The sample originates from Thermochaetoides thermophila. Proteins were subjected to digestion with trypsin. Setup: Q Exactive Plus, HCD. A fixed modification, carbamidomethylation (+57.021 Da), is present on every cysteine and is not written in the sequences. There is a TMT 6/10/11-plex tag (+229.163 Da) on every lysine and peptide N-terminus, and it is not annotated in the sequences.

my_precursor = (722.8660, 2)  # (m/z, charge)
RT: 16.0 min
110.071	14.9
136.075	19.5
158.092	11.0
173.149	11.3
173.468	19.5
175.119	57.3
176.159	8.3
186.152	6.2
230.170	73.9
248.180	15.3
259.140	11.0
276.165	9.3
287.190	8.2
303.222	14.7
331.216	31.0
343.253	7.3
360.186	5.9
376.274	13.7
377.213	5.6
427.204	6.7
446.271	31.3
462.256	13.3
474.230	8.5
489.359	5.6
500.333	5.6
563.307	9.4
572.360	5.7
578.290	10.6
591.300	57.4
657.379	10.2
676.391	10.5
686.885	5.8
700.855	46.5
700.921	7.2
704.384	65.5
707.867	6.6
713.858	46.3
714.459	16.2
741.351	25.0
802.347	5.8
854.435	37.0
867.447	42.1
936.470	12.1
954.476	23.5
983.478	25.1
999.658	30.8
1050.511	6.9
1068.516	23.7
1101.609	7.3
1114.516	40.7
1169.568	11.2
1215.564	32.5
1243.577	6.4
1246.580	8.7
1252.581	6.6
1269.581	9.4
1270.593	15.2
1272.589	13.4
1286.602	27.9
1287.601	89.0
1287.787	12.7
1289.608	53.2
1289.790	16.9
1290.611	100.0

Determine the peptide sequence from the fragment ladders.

Precursor m/z 722.8660, charge 2+, neutral mass 1443.717 Da.

The y ladder begins at 19.018 (water plus a proton) and is read from the C-terminus:
y1 175.119: +156.101 = R
y2 276.165: +101.046 = T
y3 377.213: +101.048 = T
y5 578.290: +201.077 = tentatively N + S, order unknown
y6 741.351: +163.061 = Y
y7 854.435: +113.084 = L/I
y8 983.478: +129.043 = E
y9 1114.516: +131.038 = M
From the final y ion to the full peptide (MH+): 330.21 = T with the terminal +229.16

With a proton (1.007) as the starting point, the b ladder from the N-terminus reads:
b1 331.216: +330.209 = T with the terminal +229.16
b2 462.256: +131.040 = M
b3 591.300: +129.044 = E
b4 704.384: +113.084 = L/I
b5 867.447: +163.063 = Y
b6 954.476: +87.029 = S
b7 1068.516: +114.040 = N
b8 1169.568: +101.052 = T
Remainder from the last b ion to MH+ minus water: 257.15 = tentatively R + T, order unknown

This spectrum was matched to TMEIYSNTTR, which has a computed mass of 1443.723 Da. The steps do not tell L from I, so the letters chosen there are not shown by the ladders.

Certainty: 99%
Explained peaks: immonium Y at 136.08; y1-NH3+ at 158.09; y1+ at 175.12; tag ion at 230.17; y2-NH3+ at 259.14; y2+ at 276.17; a1+ at 303.22; b1+ at 331.22; y3-NH3+ at 360.19; y3+ at 377.21; b2+ at 462.26; y4-NH3+ at 474.23; a3+ at 563.31; y5+ at 578.29; b3+ at 591.30; a4+ at 676.39; b4+ at 704.38; prec-H2O++ at 713.86; y6+ at 741.35; y7+ at 854.44; b5+ at 867.45; b6-H2O+ at 936.47; b6+ at 954.48; y8+ at 983.48; b7-H2O+ at 1050.51; b7+ at 1068.52; y9+ at 1114.52; b8+ at 1169.57